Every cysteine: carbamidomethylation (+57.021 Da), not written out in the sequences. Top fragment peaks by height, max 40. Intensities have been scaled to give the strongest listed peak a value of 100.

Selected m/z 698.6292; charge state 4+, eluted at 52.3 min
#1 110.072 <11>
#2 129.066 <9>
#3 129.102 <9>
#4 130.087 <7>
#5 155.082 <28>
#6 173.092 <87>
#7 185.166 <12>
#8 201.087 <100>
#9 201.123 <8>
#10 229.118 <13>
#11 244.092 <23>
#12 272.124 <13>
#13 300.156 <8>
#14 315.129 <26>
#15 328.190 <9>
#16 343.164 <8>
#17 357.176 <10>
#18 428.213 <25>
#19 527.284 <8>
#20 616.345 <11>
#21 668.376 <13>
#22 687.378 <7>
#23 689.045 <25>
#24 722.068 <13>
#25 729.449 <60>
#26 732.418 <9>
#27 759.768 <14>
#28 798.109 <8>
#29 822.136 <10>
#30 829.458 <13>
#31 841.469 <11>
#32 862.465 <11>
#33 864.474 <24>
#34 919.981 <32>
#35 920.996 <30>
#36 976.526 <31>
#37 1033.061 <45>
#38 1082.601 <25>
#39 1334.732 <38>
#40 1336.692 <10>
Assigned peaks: y7 (729.449) | y12 (1334.732) | y15(2+) +NFK (862.465) | y16(2+) +D (919.981) | y17(2+) +L (976.526) | y18(2+) +L (1033.061) | y18(3+) (689.045) | y19(2+) +V (1082.601) | y19(3+) (722.068) | y20(3+) +L (759.768) | y21(3+) +D (798.109) | y24(3+) +AGA (864.474) | b2 +AE (201.087) | b3 +A (272.124) | y1-18 (129.102) | y1-17 (130.087) | a2 (173.092) | int. AG (129.066) | int. TV (201.123) | int. DL (229.118) | int. GAD (244.092) | int. ADL (300.156) | int. AGAD (315.129) | int. GADL (357.176) | immonium H (110.072)
Candidates, best first:
1. AEAGADLVLLDNFKPEELHPTATVLK | very likely
Chemical formula: C126H203N31O40; Mass error: +2.6 ppm; Bond coverage: 11 of 25; Protein's organism: Homo sapiens; Measured neutral mass: 2790.488 Da

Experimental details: The biological material was derived from Homo sapiens. The method of fragmentation was HCD.